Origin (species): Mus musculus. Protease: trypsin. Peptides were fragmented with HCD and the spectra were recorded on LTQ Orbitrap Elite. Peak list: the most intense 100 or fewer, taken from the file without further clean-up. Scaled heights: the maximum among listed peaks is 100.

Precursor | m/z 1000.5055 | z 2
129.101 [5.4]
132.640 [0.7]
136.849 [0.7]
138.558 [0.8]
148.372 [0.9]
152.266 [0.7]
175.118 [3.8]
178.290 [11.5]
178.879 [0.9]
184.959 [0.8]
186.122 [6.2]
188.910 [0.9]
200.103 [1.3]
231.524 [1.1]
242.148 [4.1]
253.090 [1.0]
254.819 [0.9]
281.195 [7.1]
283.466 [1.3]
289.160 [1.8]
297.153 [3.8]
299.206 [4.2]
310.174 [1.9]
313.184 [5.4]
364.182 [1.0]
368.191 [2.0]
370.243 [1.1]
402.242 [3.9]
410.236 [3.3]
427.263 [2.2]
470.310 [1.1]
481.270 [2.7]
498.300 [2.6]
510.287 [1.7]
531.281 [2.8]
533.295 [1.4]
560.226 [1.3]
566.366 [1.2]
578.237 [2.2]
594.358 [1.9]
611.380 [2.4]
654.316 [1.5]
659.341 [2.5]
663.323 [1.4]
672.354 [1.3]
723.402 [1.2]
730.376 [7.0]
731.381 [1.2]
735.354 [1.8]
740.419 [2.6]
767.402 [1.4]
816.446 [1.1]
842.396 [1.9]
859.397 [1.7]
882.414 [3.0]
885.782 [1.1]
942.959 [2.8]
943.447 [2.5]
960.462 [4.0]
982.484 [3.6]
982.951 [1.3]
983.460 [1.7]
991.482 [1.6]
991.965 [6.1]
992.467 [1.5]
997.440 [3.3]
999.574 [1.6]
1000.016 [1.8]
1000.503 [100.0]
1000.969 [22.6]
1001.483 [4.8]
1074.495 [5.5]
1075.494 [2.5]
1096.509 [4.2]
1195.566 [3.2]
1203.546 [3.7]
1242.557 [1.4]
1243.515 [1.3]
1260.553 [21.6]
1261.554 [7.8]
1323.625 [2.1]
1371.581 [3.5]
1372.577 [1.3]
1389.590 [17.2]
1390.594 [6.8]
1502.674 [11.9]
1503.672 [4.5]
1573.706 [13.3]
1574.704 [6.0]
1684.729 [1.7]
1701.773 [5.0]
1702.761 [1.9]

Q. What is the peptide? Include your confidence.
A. GKLQALEGENTEAQELNR
Posterior probability: 99%

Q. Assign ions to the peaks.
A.
m/z 175.118: y1
m/z 186.122: b2
m/z 281.195: b3-H2O
m/z 289.160: y2
m/z 299.206: b3
m/z 313.184: LQA internal
m/z 370.243: KLQ internal
m/z 402.242: y3
m/z 410.236: b4-NH3
m/z 427.263: b4
m/z 481.270: b5-NH3
m/z 498.300: b5
m/z 531.281: y4
m/z 594.358: b6-NH3
m/z 611.380: b6
m/z 659.341: y5
m/z 723.402: b7-NH3
m/z 730.376: y6
m/z 731.381: y6 M+1
m/z 735.354: b14++
m/z 740.419: b7
m/z 842.396: y7-NH3
m/z 943.447: y8-NH3
m/z 960.462: y8
m/z 991.482: parent-H2O++
m/z 991.965: parent-NH3++
m/z 992.467: parent-NH3++ M+1
m/z 1074.495: y9
m/z 1075.494: y9 M+1
m/z 1203.546: y10
m/z 1242.557: y11-H2O
m/z 1260.553: y11
m/z 1261.554: y11 M+1
m/z 1323.625: b13-H2O
m/z 1371.581: y12-H2O
m/z 1372.577: y12-H2O M+1
m/z 1389.590: y12
m/z 1390.594: y12 M+1
m/z 1502.674: y13
m/z 1503.672: y13 M+1
m/z 1573.706: y14
m/z 1574.704: y14 M+1
m/z 1684.729: y15-NH3
m/z 1701.773: y15

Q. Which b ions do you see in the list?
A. b2, b3, b4, b5, b6, b7 and b14.

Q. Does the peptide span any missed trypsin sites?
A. 1, located after K2.

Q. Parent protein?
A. FYVE and coiled-coil domain-containing protein 1 (Fyco1, Q8VDC1), residues 396 to 413.